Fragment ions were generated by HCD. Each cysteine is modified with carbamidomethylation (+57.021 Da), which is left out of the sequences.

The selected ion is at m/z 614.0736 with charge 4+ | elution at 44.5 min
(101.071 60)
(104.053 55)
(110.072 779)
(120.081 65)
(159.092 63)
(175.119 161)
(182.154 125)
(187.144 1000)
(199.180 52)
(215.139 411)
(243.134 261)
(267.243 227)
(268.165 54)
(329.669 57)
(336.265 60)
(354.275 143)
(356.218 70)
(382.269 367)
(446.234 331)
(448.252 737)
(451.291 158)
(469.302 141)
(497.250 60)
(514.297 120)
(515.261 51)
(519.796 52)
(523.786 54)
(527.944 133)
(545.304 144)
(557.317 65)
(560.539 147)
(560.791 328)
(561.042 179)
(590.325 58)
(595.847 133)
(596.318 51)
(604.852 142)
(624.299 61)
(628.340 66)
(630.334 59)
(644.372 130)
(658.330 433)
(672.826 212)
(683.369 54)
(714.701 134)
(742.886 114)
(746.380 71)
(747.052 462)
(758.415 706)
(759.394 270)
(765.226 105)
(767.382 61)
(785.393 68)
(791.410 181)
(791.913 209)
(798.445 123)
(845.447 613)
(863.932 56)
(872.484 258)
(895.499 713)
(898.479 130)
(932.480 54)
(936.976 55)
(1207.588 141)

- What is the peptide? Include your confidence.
  TIPPTAGPHPFASFHPGLNPLER
Estimated confidence: confident, 99%

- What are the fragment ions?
  - imm(H), 110.072
- imm(F), 120.081
- y1, 175.119
- a2, 187.144
- b2, 215.139
- int. LE, 243.134
- int. PGL, 268.165
- y8^2, 448.252
- y4, 514.297
- y14^3, 527.944
- y21^4, 560.539
- y21^4 13C, 560.791
- y21^4 13C2, 561.042
- y5, 628.340
- y20^3, 714.701
- y13^2, 742.886
- y21^3, 747.052
- y14^2, 791.410
- y14^2 13C, 791.913
- y7, 798.445
- y8, 895.499
- y17^2, 936.976